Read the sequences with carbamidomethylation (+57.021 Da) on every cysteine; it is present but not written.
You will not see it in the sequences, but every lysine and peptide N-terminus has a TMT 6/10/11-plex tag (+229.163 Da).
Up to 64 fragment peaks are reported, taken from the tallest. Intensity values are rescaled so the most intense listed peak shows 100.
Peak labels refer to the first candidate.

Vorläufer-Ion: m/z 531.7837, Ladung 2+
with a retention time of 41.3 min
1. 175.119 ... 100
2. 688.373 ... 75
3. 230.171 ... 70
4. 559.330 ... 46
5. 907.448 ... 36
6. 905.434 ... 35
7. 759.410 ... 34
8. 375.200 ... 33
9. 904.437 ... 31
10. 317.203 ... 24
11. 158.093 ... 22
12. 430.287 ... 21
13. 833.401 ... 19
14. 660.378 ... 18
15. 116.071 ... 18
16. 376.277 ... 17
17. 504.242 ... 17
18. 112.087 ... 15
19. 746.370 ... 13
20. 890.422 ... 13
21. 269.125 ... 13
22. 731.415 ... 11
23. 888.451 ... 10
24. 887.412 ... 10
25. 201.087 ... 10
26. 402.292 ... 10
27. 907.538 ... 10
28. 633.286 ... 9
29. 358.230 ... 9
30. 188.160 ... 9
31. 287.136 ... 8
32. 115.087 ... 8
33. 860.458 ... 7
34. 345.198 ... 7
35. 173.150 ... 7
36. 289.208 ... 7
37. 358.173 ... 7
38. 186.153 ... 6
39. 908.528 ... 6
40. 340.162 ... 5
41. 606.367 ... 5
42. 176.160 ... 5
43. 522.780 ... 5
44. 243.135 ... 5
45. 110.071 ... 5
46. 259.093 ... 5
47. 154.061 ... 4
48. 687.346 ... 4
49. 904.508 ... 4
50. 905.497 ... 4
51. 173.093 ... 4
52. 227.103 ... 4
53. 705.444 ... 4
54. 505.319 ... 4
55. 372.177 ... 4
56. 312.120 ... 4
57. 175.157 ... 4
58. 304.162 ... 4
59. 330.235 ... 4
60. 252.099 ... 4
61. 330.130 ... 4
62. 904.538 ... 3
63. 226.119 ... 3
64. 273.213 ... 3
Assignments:
ion	m/z
y1	175.12
y2	304.16
y3	375.20
y4	504.24
y5	633.29
y6	746.37
b1	317.20
b2	430.29
b3	559.33
b4	688.37
b5	759.41
b6	888.45
y1-NH3	158.09
y2-NH3	287.14
y3-NH3	358.17
a1	289.21
a2	402.29
a4	660.38
a5	731.42
a6	860.46
parent-H2O^2	522.78
EA-CO internal	173.09
EA internal	201.09
IE internal	243.14
EE internal	259.09
EEA-H2O internal	312.12
EEA internal	330.13
IEE internal	372.18
imm R-NH3	112.09
tag ion	230.17
Potential peptides:
- SIEEAER, 99%
Modifications: only the fixed ones
Formula: C41[13C]4H76N11[15N]O17
Mass error: -2.6 ppm
Share of listed intensity explained: 65%
Cleavages seen: 6 of 6
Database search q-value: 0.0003
Taxon: Saccharomyces cerevisiae
Observed mass: 1061.553 Da

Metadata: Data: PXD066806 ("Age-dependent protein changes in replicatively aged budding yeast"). Species: Saccharomyces cerevisiae. Sample conditions: strain: BY4743 (diploid); material: isolated nuclei. Protease used: trypsin. Data were collected on Q Exactive.